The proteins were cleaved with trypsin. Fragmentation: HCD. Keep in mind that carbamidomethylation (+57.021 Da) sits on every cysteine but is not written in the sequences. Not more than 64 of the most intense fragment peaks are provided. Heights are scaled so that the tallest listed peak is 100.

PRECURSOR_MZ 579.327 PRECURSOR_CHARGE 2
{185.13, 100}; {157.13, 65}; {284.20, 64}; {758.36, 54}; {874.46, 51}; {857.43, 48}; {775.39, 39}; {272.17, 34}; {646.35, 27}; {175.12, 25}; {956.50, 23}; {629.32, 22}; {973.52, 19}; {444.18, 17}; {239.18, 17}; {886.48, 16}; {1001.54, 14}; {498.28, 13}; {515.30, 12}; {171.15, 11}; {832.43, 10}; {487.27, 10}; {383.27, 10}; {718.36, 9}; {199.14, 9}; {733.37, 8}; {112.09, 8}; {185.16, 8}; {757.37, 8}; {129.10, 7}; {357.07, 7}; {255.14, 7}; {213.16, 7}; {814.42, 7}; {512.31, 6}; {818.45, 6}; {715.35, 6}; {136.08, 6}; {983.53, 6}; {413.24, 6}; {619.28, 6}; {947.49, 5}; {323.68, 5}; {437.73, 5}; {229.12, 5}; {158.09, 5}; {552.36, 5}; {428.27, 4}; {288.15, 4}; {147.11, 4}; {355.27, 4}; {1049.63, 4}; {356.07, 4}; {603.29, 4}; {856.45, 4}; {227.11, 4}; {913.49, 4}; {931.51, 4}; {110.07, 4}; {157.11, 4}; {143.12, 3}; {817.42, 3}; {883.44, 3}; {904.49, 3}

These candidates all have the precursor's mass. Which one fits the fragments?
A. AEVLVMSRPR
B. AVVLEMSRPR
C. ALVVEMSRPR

Answer: C

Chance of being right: 0.99
Ions assigned: b2 (185.13) | a2 (157.13) | b3 (284.20) | y6-NH3 (758.36) | y7 (874.46) | y7-NH3 (857.43) | y6 (775.39) | y2 (272.17) | y5 (646.35) | y1 (175.12) | y8-NH3 (956.50) | y5-NH3 (629.32) | y8 (973.52) | b8 (886.48) | y4-NH3 (498.28) | y4 (515.30) | VV-CO internal (171.15) | y8(2+) (487.27) | b4 (383.27) | VV internal (199.14) | immonium R-NH3 (112.09) | LV-CO internal (185.16) | y6-H2O (757.37) | y2-NH3 (255.14) | LV internal (213.16) | b5 (512.31) | b9 (983.53) | y5(2+) (323.68) | y7(2+) (437.73) | VE internal (229.12) | y1-NH3 (158.09) | y3 (428.27) | a4 (355.27) | y7-H2O (856.45) | y1-H2O (157.11)